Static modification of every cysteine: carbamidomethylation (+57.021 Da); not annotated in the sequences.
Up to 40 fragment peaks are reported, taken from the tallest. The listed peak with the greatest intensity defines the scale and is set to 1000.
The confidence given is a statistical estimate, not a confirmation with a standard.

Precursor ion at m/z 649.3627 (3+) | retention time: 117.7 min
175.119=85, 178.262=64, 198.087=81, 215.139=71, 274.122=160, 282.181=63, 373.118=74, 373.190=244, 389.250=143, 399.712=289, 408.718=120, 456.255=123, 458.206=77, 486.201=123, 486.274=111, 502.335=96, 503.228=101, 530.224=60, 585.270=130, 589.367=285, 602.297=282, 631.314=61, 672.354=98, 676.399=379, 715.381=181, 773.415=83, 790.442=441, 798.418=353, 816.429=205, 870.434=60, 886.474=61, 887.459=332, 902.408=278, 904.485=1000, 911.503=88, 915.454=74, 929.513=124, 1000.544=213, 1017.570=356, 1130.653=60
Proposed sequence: QM(+15.99)NLVITLLNNSSITLR
ID confidence: 99%
Next best: nothing close
Precursor error: -0.2 ppm; Share of listed intensity explained: 73%; Bonds covered: 12 of 16; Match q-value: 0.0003; Taxon: Saccharomyces cerevisiae
Fragment annotation: 175.119: y1 | 389.250: y3 | 502.335: y4 | 589.367: y5 | 676.399: y6 | 790.442: y7 | 904.485: y8 | 1017.570: y9 | 1130.653: y10 | 503.228: b4 | 602.297: b5 | 715.381: b6 | 816.429: b7 | 929.513: b8 | 773.415: y7-NH3 | 886.474: y8-H2O | 887.459: y8-NH3 | 1000.544: y9-NH3 | 373.118: b3-NH3 | 486.201: b4-NH3 | 585.270: b5-NH3 | 798.418: b7-H2O | 911.503: b8-H2O | 215.139: int(IT)

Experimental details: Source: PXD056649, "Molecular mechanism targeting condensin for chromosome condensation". The sample was taken from Saccharomyces cerevisiae. Sample conditions: material: recombinant full-length Sgo1 with condensin holo-complex; treatment: BS3 crosslinking; extract: gel band, GluC then trypsin digest. The enzyme used for digestion was trypsin. Spectrometer: Orbitrap Fusion Lumos.